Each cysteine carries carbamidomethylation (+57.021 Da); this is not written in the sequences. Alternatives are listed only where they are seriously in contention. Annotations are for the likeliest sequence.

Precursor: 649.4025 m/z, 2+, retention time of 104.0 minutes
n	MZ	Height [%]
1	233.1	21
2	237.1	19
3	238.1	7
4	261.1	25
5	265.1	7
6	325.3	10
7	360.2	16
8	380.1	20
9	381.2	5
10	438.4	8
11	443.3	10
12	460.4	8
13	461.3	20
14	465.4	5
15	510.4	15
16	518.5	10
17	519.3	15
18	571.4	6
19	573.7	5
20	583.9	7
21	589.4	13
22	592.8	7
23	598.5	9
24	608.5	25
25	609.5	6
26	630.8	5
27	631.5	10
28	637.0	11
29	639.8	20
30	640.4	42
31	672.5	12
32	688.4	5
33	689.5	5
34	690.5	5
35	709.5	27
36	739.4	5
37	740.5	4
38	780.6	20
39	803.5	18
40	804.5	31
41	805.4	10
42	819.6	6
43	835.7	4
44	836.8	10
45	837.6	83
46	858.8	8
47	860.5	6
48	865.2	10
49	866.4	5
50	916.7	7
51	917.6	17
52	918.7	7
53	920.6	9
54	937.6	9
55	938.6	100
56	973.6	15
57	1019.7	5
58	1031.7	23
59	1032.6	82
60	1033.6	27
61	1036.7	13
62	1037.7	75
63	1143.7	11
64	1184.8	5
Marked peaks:
a2 233.1
b2 261.1
y3 325.3
b3 360.2
y4 438.4
b4-H2O 443.3
b4 461.3
y11-H2O^2+ 510.4
b5 518.5
y11^2+ 519.3
b6-H2O 571.4
y12-H2O^2+ 583.9
b6 589.4
y6 608.5
y6 isotope 609.5
precursor-H2O^2+ 640.4
b7-H2O 672.5
y7 709.5
y8 780.6
y9-H2O 819.6
y9 837.6
b9 860.5
y10-H2O 920.6
y10 938.6
b10 973.6
y11-H2O 1019.7
y11 1037.7
b12 1143.7
y12 1184.8
Proposed peptides: {"IFVTGATGLIGIK(+8)": "very strong"}
Precursor mass error: +0.6 ppm
Explained intensity: 58%
Backbone bonds with an ion: 10 of 12

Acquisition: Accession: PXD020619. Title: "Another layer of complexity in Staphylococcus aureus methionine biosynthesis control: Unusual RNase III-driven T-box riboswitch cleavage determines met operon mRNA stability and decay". Origin (species): Staphylococcus aureus subsp. aureus str. Newman. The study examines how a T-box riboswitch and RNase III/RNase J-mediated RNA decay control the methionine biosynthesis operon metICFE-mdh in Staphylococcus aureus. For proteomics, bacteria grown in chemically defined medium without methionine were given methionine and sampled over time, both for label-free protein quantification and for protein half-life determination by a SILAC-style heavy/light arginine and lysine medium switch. Digest: trypsin. How were the ions fragmented? By CID. MS2 resolution: low (0.5 m/z tolerance).